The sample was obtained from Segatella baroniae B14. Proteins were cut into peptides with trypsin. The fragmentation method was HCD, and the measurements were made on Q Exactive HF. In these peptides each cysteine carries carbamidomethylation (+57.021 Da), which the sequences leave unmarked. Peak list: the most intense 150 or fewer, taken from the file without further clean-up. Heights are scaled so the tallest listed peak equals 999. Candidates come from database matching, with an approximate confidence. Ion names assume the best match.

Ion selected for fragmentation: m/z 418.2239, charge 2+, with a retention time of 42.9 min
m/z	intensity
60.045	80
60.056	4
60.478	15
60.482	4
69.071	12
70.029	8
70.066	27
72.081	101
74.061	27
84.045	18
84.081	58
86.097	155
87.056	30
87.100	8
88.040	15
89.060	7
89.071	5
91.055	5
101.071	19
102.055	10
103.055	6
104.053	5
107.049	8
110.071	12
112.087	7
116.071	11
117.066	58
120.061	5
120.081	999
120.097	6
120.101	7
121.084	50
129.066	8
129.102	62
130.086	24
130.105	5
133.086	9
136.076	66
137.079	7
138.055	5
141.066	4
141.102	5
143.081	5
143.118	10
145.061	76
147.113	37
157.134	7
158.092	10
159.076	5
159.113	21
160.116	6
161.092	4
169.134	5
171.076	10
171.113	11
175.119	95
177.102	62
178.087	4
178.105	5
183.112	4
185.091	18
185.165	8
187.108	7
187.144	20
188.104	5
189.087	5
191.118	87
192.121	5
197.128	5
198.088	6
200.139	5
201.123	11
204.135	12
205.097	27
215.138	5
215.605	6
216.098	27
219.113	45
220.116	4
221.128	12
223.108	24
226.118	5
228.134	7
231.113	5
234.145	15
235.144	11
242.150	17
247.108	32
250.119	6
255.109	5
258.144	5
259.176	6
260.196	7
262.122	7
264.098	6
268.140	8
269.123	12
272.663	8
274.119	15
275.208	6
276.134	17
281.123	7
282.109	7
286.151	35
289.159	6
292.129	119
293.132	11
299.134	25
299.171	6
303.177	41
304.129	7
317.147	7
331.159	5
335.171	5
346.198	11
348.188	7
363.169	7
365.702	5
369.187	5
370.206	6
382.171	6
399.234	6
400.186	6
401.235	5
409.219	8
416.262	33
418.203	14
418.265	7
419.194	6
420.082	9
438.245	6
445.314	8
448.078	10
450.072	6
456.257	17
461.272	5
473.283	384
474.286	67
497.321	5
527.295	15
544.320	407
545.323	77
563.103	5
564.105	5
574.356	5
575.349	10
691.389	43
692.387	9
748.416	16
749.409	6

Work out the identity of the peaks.
175.119 is y1 +R, 303.177 is y2 +Q, 416.262 is y3 +L, 473.283 is y4 +G, 544.320 is y5 +A, 272.663 is y5^2+, 691.389 is y6 +F, 346.198 is y6^2+, 748.416 is y7 +G, 145.061 is b2 +SG, 292.129 is b3 +F, 363.169 is b4 +A, 158.092 is y1-17, 286.151 is y2-17, 399.234 is y3-17, 456.257 is y4-17, 527.295 is y5-17, 274.119 is b3-18, 60.045 is a1, 117.066 is a2, 335.171 is a4, 409.219 is precursor-18^2+, 129.066 is internal-AG, 143.118 is internal-GL-28, 171.113 is internal-GL, 177.102 is internal-GF-28, 191.118 is internal-FA-28, 205.097 is internal-GF, 219.113 is internal-FA, 242.150 is internal-LQ, 276.134 is internal-GFA, 299.171 is internal-GLQ, 370.206 is internal-AGLQ, 84.045 is immonium Q-17, 86.097 is immonium L/I, 101.071 is immonium Q, 112.087 is immonium R-17, 120.081 is immonium F, 87.100 is immonium L/I 13C, 121.084 is immonium F 13C, 178.105 is internal-GF-28 13C, 192.121 is internal-FA-28 13C, 220.116 is internal-FA 13C, 293.132 is b3 13C, 474.286 is y4 13C, 545.323 is y5 13C, 692.387 is y6 13C

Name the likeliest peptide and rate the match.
{"SGFAGLQR": "firm"}

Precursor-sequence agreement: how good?
We calculate m/z 418.2247, so the error is -1.9 ppm.